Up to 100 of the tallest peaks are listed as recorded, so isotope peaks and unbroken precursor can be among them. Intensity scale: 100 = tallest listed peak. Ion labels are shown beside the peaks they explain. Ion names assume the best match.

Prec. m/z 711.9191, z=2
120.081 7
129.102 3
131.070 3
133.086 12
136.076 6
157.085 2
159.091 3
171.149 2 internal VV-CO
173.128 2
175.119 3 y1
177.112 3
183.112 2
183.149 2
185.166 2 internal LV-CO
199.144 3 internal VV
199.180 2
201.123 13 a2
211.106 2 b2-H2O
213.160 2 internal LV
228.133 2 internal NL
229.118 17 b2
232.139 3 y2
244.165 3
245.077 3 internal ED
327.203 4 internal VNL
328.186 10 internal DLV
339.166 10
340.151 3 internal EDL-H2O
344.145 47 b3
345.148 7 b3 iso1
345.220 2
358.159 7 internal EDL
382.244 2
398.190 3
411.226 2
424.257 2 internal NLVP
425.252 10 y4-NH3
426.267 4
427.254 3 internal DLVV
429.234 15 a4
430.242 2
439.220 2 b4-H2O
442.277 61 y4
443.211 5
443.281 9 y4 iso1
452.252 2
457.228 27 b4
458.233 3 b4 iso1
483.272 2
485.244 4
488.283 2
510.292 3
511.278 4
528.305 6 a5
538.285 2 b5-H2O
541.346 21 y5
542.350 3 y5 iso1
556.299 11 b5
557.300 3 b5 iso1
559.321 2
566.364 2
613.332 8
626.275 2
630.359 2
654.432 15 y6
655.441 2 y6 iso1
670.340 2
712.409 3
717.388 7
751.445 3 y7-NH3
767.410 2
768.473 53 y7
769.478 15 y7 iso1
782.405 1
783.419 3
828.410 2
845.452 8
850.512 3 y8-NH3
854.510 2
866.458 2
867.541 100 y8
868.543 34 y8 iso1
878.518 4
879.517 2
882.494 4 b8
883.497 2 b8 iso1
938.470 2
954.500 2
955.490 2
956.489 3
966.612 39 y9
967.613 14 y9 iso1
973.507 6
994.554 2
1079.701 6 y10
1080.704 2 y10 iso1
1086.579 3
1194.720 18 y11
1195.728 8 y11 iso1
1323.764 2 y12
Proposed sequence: VEDLVVNLVPLGR (99%)
Formula: C64H111N17O19
Precursor mass error: -0.4 ppm
Explained intensity: 79%
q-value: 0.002

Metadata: Proteins were cut into peptides with trypsin. Setup: Orbitrap Fusion, HCD.